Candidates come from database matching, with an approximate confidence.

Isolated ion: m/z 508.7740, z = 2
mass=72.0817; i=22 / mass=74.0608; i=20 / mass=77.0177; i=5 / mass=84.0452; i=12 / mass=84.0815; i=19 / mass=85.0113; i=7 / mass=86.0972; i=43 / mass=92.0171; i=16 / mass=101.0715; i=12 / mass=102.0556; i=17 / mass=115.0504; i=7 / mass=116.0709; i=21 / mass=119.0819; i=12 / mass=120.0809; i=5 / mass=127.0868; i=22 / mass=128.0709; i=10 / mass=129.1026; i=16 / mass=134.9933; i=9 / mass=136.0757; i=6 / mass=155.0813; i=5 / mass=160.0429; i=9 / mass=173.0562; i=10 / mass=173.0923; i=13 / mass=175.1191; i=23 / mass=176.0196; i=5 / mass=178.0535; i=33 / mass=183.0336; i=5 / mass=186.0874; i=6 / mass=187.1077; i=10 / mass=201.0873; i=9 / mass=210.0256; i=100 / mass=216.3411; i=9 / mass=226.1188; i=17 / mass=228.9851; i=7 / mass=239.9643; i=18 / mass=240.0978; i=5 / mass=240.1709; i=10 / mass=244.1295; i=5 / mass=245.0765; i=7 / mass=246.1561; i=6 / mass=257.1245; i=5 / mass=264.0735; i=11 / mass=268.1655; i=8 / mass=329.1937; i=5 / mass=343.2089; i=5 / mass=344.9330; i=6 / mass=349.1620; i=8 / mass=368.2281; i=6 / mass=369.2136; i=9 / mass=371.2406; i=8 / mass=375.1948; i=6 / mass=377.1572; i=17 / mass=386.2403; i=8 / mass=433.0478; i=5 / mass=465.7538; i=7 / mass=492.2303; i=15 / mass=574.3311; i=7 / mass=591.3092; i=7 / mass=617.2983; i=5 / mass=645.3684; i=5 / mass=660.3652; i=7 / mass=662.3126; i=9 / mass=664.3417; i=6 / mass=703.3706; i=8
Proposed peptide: EAIEEVK(+43.01)R, probability 0.65
Observed mass: 1015.533 Da
Identified fragments:
- 72.0817: imm. V
- 84.0452: imm. E-H2O
- 86.0972: imm. L/I
- 102.0556: a1
- 173.0923: a2
- 175.1191: y1
- 201.0873: b2
- 329.1937: y2-NH3
- 574.3311: y4
- 703.3706: y5

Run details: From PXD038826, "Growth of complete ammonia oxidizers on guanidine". Sample organism: Candidatus Nitrospira inopinata. The enzyme used for digestion was trypsin. Peptides were fragmented with HCD and the spectra were recorded on Q Exactive HF.